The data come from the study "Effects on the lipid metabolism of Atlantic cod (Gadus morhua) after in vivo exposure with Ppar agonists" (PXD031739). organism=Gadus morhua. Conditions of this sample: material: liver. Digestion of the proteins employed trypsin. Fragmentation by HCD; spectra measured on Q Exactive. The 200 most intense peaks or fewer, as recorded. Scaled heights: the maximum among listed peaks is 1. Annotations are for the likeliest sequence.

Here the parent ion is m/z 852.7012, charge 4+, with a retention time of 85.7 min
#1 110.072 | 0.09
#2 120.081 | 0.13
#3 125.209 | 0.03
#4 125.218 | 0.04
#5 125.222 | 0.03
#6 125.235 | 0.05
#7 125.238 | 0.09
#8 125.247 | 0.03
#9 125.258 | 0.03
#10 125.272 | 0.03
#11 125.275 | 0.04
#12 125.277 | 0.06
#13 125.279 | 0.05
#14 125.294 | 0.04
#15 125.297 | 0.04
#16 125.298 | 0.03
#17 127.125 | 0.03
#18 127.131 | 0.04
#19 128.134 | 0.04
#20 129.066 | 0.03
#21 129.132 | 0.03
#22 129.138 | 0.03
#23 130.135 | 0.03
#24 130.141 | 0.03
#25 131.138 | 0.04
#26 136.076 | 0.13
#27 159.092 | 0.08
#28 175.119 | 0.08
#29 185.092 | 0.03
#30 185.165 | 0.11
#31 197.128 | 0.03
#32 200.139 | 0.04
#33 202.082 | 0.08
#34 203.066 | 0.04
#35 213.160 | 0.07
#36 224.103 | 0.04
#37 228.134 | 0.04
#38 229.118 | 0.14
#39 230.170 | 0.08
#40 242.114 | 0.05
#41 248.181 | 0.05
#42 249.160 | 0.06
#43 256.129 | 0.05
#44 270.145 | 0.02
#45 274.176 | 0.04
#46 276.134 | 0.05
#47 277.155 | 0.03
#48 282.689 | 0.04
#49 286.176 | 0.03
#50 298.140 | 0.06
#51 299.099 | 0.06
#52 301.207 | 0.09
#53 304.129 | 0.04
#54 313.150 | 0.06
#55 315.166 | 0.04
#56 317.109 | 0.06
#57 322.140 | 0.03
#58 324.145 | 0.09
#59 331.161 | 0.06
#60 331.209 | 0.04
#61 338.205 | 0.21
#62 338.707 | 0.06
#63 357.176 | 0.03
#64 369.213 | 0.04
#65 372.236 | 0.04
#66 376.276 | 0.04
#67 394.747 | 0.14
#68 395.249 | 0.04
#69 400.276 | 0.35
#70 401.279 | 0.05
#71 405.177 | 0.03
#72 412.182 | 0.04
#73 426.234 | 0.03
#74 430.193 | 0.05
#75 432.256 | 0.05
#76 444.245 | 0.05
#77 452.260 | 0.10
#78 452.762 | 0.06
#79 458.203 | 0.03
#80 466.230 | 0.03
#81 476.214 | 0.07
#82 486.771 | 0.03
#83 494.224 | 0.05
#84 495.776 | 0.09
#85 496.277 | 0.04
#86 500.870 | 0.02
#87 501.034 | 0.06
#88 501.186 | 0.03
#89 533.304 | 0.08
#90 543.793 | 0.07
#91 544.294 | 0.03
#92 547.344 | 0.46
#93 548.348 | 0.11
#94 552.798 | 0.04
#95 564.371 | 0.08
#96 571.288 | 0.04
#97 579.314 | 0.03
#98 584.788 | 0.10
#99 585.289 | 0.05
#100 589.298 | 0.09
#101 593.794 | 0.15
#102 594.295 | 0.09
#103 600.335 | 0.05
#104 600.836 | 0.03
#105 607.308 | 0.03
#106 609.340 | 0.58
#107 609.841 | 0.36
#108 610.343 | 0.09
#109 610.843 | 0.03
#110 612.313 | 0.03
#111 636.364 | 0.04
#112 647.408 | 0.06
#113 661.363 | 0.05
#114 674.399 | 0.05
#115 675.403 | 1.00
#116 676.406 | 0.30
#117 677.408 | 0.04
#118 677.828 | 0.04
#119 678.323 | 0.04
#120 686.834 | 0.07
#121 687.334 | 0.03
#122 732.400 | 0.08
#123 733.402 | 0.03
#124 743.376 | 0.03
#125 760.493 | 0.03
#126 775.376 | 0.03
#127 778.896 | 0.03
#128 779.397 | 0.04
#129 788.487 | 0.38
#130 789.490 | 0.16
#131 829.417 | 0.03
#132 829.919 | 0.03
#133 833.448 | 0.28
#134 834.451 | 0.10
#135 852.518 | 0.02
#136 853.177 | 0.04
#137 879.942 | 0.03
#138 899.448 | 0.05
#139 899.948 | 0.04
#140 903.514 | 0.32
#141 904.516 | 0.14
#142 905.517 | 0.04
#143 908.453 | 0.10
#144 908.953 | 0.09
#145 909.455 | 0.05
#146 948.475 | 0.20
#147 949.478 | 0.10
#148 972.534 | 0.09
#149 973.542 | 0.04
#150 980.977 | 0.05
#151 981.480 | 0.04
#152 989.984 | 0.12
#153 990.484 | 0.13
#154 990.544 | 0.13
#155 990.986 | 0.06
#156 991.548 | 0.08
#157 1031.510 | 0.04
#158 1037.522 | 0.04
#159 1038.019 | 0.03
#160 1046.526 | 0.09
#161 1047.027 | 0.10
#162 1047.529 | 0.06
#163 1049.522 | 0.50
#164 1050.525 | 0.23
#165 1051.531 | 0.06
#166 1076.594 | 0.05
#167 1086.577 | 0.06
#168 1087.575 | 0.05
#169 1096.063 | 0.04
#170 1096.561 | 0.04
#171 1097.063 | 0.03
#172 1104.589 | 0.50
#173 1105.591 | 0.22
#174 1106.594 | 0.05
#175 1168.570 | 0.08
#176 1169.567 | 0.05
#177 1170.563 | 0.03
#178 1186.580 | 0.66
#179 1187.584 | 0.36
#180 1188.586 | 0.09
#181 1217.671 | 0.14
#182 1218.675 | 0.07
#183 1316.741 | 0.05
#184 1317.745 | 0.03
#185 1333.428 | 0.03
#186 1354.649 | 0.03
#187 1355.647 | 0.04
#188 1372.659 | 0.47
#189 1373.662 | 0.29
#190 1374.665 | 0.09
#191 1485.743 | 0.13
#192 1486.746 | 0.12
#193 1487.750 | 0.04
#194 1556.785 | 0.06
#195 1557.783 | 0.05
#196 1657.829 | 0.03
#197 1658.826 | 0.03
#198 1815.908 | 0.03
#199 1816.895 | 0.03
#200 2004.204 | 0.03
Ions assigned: 675.40: b4; 1186.58: y11; 1049.52: y10; 1104.59: b8; 1372.66: y12; 547.34: b3; 788.49: b5; 1187.58: y11 iso1; 400.28: b2; 903.51: b6; 676.41: b4 iso1; 1373.66: y12 iso1; 833.45: y8; 1050.53: y10 iso1; 1105.59: b8 iso1; 948.48: y9; 789.49: b5 iso1; 593.79: y11^2+; 229.12: ID internal; 1217.67: b9; 904.52: b6 iso1; 990.48: y18^2+ iso1; 990.54: b7; 1485.74: y13; 136.08: immonium Y; 120.08: immonium F; 1486.75: y13 iso1; 989.98: y18^2+; 185.17: LV-28 internal; 548.35: b3 iso1; 834.45: y8 iso1; 1047.03: y19^2+ iso1; 949.48: y9 iso1; 908.45: y17^2+; 584.79: y11-18^2+; 1188.59: y11 iso2; 1046.53: y19^2+; 1374.67: y12 iso2; 972.53: b7-18; 110.07: immonium H; 324.15: WH internal; 301.21: b1; 908.95: y17^2+ iso1; 594.30: y11^2+ iso1; 533.30: y5; 175.12: y1; 732.40: y7; 202.08: SN internal; 230.17: cleaved tag; 159.09: immonium W; 991.55: b7 iso1; 1168.57: y11-18; 1218.68: b9 iso1; 686.83: y12^2+; 213.16: LV internal; 647.41: a4; 990.99: y18^2+ iso2; 313.15: QTT-18 internal; 1051.53: y10 iso2; 249.16: IY-28 internal; 1086.58: b8-18; 331.16: QTT internal; 1047.53: y19^2+ iso2; 317.11: DSN internal; 299.10: DSN-18 internal; 1556.79: y14; 1557.78: y14 iso1; 661.36: y6; 1316.74: b10; 980.98: y18-18^2+; 1076.59: a8; 909.46: y17^2+ iso2; 430.19: IDSN internal; 1106.59: b8 iso2; 899.45: y17-18^2+; 276.13: FQ internal; 585.29: y11-18^2+ iso1; 1169.57: y11-18 iso1; 432.26: y4; 1087.58: b8-18 iso1; 401.28: b2 iso1; 678.32: y12-17^2+; 127.13: tag reporter; 905.52: b6 iso2; 779.40: y14^2+ iso1; 228.13: NL internal; 677.41: b4 iso2; 131.14: tag reporter; 677.83: y12-18^2+; 899.95: y17-18^2+ iso1; 1487.75: y13 iso2; 1037.52: y19-18^2+; 973.54: b7-18 iso1; 981.48: y18-18^2+ iso1; 331.21: y3; 203.07: DS internal; 200.14: NL-28 internal; 304.13: YGT-18 internal; 315.17: SNL internal; 1355.65: y12-18 iso1; 1031.51: y10-18; 128.13: tag reporter; 1096.06: y20^2+; 1096.56: y20^2+ iso1; 1354.65: y12-18; 130.14: tag reporter; 760.49: a5; 1657.83: y15; 286.18: TAL internal; 127.13: tag reporter; 1815.91: y17; 357.18: QID internal; 879.94: y16^2+; 1317.75: b10 iso1; 1038.02: y19-18^2+ iso1; 130.14: tag reporter; 129.13: tag reporter; 778.90: y14^2+; 743.38: y13^2+; 129.14: tag reporter; 1097.06: y20^2+ iso2; 322.14: YGT internal; 1170.56: y11-18 iso2; 1658.83: y15 iso1; 466.23: y9-17^2+; 829.92: y15^2+ iso1; 829.42: y15^2+; 687.33: y12^2+ iso1; 733.40: y7 iso1; 277.16: IY internal
Proposed sequence: [TMT6plex]-AVFQIDSNLVIYGTTALWHTDTAQTTGVR
Certainty: 99%
PTMs: a TMT 6/10/11-plex tag on the N-terminus | Calculated mass: 3406.7724 Da | Mass error: +1.0 ppm | Matched intensity: 76% | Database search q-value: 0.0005 | Protein match: Mannan-binding lectin (MBL, G0XNX6) | Protein positions: 27-55 | Organism: Gadus morhua | Neutral mass: 3406.776 Da | Order taken from the database: G27-V28